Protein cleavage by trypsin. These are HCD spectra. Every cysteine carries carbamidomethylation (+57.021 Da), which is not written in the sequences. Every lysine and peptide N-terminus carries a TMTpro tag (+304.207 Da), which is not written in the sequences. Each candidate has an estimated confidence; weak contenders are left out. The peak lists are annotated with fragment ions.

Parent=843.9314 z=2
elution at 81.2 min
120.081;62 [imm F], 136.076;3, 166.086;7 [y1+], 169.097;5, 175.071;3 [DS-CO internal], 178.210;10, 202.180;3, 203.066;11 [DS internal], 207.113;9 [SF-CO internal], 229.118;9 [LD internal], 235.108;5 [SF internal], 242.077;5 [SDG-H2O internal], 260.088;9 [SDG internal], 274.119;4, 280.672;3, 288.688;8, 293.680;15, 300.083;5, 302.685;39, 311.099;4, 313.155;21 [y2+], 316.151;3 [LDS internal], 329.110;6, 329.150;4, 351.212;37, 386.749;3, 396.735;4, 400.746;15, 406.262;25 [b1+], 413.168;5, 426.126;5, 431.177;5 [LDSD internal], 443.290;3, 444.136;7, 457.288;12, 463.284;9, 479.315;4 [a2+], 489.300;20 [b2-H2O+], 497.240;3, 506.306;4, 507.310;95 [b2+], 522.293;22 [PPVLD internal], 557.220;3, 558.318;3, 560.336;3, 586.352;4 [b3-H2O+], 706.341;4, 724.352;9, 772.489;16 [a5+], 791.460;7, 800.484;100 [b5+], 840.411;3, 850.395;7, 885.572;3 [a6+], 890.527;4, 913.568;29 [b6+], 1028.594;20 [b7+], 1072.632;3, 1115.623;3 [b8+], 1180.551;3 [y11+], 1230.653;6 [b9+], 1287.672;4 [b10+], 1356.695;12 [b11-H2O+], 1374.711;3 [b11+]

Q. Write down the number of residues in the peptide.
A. It contains 13 residues.

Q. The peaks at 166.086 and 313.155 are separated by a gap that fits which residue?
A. The separation is 147.069, consistent with phenylalanine (F) at residue mass 147.068.

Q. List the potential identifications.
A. TTPPVLDSDGSFF
Est. probability: 99%
Close rivals: nothing close

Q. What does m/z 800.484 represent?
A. m/z 800.484 is assigned as b5+, that is, the first 5 residues (TTPPV), charge 1+.

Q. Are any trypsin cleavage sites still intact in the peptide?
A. No missed cleavages.